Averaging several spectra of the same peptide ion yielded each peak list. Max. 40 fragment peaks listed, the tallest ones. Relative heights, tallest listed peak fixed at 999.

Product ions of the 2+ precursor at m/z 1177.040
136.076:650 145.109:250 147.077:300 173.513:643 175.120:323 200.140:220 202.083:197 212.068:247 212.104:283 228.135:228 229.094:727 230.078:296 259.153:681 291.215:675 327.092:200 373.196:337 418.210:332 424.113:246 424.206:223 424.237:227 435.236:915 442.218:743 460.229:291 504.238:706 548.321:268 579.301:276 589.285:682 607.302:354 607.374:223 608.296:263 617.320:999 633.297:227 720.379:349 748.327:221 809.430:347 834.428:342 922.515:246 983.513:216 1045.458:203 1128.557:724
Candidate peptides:
  [iTRAQ4plex]-NNSFLNS[Phospho]NNSDIFNLPYR (prob. 0.55)
  [iTRAQ4plex]-NNSFLNSNNS[Phospho]DIFNLPYR (prob. 0.45)
Assigned peaks for the first candidate: 136.076 (imm(Y)), 145.109 (intact tag), 175.120 (y1+), 200.140 (int(LN-CO)), 202.083 (int(NS)), 228.135 (int(LN)), 229.094 (int(NN)), 259.153 (b1+), 373.196 (b2+), 418.210 (y3-NH3+), 435.236 (y3+), 442.218 (b3-H2O+), 460.229 (b3+), 548.321 (y4+), 579.301 (a4+), 589.285 (b4-H2O+), 607.302 (b4+), 608.296 (b4+ M+1), 720.379 (b5+), 809.430 (y6+), 834.428 (b6+), 922.515 (y7+)

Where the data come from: Sample from Plasmodium falciparum. Fragmentation was done with HCD.